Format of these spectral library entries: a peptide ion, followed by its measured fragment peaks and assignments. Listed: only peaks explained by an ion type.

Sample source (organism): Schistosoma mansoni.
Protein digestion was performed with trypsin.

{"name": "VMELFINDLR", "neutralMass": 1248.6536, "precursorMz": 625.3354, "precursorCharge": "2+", "mz": [112.087, 120.081, 158.092, 175.119, 201.123, 203.121, 215.139, 228.134, 229.118, 231.116, 233.096, 233.165, 243.134, 261.090, 261.160, 271.177, 288.203, 343.162, 360.159, 374.175, 403.231, 490.230, 500.247, 517.273, 630.358, 760.398, 777.426, 890.507, 1001.534, 1019.552, 1150.592], "h": [2, 28, 1, 18, 3, 80, 9, 1, 3, 40, 4, 8, 7, 14, 7, 3, 75, 2, 22, 9, 2, 3, 3, 23, 50, 2, 100, 72, 5, 85, 10], "label": ["Imm-R-NH3", "Imm-F", "y1-NH3+", "y1+", "int. DL-CO", "a2+", "int. EL-CO", "int. IN", "int. DL", "b2+", "int. ME-CO", "int. LF-CO", "int. EL", "int. ME", "int. LF", "y2-NH3+", "y2+", "int. IND", "b3+", "int. MEL", "y3+", "int. FIND", "y4-NH3+", "y4+", "y5+", "y6-NH3+", "y6+", "y7+", "y8-H2O+", "y8+", "y9+"]}
Probability correct: 99%